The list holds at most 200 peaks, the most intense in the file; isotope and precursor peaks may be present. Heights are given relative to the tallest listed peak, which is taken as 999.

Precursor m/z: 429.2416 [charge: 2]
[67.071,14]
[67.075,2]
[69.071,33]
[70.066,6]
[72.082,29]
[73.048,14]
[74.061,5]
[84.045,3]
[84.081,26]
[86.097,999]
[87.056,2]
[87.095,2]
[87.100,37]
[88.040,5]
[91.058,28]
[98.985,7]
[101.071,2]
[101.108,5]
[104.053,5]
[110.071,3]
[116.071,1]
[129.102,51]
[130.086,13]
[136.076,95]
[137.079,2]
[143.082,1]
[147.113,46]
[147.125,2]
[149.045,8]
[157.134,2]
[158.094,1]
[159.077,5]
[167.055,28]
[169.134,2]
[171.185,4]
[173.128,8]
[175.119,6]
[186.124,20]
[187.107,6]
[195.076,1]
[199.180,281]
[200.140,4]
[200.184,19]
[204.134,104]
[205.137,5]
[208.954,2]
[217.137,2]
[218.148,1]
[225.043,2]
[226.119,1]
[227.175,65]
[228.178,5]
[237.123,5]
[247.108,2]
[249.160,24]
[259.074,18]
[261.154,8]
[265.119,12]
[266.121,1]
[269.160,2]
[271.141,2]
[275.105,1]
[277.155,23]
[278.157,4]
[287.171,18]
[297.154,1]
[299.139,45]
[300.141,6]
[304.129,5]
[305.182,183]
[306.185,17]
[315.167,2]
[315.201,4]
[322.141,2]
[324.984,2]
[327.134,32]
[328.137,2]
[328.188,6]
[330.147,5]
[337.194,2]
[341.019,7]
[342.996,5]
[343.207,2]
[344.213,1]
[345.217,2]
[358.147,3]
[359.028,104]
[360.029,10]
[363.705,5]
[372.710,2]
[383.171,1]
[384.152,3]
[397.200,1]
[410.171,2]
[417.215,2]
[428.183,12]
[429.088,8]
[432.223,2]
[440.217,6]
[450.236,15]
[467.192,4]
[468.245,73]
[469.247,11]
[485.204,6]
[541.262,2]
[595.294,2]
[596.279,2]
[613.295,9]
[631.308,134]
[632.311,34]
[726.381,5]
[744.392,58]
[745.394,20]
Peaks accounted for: [(74.061, "imm. T"), (84.081, "imm. K-NH3"), (86.097, "imm. L/I"), (87.100, "imm. L/I isotope"), (101.108, "imm. K"), (129.102, "y1-H2O"), (130.086, "y1-NH3"), (136.076, "imm. Y"), (137.079, "imm. Y isotope"), (147.113, "y1"), (159.077, "TG internal"), (186.124, "y2-H2O"), (187.107, "y2-NH3"), (199.180, "a2"), (200.184, "a2 isotope"), (204.134, "y2"), (205.137, "y2 isotope"), (227.175, "b2"), (228.178, "b2 isotope"), (237.123, "YT-CO internal"), (247.108, "YT-H2O internal"), (249.160, "LY-CO internal"), (265.119, "YT internal"), (266.121, "YT internal isotope"), (277.155, "LY internal"), (278.157, "LY internal isotope"), (287.171, "y3-H2O"), (299.139, "YY-CO internal"), (300.141, "YY-CO internal isotope"), (304.129, "YTG-H2O internal"), (305.182, "y3"), (306.185, "y3 isotope"), (322.141, "YTG internal"), (327.134, "YY internal"), (328.137, "YY internal isotope"), (410.171, "YYT-H2O internal"), (428.183, "YYT internal"), (440.217, "LYY internal"), (450.236, "y4-H2O"), (468.245, "y4"), (469.247, "y4 isotope"), (485.204, "YYTG internal"), (541.262, "LYYT internal"), (613.295, "y5-H2O"), (631.308, "y5"), (632.311, "y5 isotope"), (726.381, "y6-H2O"), (744.392, "y6"), (745.394, "y6 isotope")]
Best match: ILYYTGK (0.99)
Mass error: -0.9 ppm
Bonds covered: 6 of 6
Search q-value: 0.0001
Taxon: Caulobacter vibrioides
Order taken from the database: none

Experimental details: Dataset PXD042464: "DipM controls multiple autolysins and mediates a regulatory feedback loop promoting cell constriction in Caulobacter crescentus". Sample origin: Caulobacter vibrioides. Cleaved with trypsin. Precursors were fragmented using HCD; instrument: Q Exactive Plus.